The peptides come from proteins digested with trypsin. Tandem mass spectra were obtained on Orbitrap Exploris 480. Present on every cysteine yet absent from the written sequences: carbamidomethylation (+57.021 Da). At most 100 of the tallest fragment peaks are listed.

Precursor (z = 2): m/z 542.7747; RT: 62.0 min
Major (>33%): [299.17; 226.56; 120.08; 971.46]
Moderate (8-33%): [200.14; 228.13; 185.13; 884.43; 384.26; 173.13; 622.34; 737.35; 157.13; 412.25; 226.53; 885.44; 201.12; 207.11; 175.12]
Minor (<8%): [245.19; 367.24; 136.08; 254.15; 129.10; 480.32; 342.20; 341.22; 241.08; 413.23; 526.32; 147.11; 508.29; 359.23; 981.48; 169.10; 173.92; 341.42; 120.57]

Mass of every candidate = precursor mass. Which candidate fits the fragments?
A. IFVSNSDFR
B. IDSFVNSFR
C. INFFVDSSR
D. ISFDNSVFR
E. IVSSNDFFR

D.

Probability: 0.99
Fragment ions: imm. F at 120.08, a2 at 173.13, y1 at 175.12, b2 at 201.12, y4 at 508.29, y5 at 622.34, y6 at 737.35, y7 at 884.43, y8 at 971.46